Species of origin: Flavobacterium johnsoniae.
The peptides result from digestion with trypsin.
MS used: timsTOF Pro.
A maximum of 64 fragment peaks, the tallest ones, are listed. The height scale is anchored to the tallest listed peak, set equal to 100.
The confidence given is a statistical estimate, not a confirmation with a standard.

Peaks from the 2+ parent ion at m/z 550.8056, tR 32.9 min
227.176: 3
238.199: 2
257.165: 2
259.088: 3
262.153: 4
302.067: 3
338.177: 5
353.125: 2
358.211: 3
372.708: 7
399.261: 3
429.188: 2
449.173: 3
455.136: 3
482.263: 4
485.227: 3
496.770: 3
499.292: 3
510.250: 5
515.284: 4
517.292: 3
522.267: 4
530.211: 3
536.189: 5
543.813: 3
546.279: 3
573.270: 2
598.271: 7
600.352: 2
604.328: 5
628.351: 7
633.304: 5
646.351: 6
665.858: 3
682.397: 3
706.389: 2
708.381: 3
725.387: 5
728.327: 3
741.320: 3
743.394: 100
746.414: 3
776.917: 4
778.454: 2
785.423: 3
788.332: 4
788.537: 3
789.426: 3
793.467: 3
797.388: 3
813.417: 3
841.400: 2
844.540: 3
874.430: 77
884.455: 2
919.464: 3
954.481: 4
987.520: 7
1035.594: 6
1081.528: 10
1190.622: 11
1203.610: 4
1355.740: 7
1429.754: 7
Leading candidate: ILMPEELQK
Confidence in the match: 0.99
Lower-ranked matches: none found
Modified residues: none
Calculated monoisotopic mass: 1099.5947 Da
Precursor error: +1.7 ppm
Matched intensity: 51%
Bond coverage: 6 of 8
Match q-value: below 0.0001
From protein: DUF4197 domain-containing protein (SAMN05444388_10568, A0A1M5NN67)
Position in protein: 74-82
Taxon: Flavobacterium johnsoniae
Residues whose order the peaks leave open: E6-Q8
Ions assigned:
227.176: 3 = b2
238.199: 2 = ?
257.165: 2 = ?
259.088: 3 = ?
262.153: 4 = ?
302.067: 3 = ?
338.177: 5 = ?
353.125: 2 = ?
358.211: 3 = b3
372.708: 7 = ?
399.261: 3 = ?
429.188: 2 = ?
449.173: 3 = ?
455.136: 3 = ?
482.263: 4 = ?
485.227: 3 = ?
496.770: 3 = ?
499.292: 3 = y4-H2O
510.250: 5 = ?
515.284: 4 = ?
517.292: 3 = y4
522.267: 4 = ?
530.211: 3 = ?
536.189: 5 = ?
543.813: 3 = ?
546.279: 3 = ?
573.270: 2 = ?
598.271: 7 = ?
600.352: 2 = ?
604.328: 5 = ?
628.351: 7 = ?
633.304: 5 = ?
646.351: 6 = y5
665.858: 3 = ?
682.397: 3 = ?
706.389: 2 = ?
708.381: 3 = ?
725.387: 5 = y6-H2O
728.327: 3 = ?
741.320: 3 = ?
743.394: 100 = y6
746.414: 3 = ?
776.917: 4 = ?
778.454: 2 = ?
785.423: 3 = ?
788.332: 4 = ?
788.537: 3 = ?
789.426: 3 = ?
793.467: 3 = ?
797.388: 3 = ?
813.417: 3 = ?
841.400: 2 = ?
844.540: 3 = ?
874.430: 77 = y7
884.455: 2 = ?
919.464: 3 = ?
954.481: 4 = b8
987.520: 7 = y8
1035.594: 6 = ?
1081.528: 10 = ?
1190.622: 11 = ?
1203.610: 4 = ?
1355.740: 7 = ?
1429.754: 7 = ?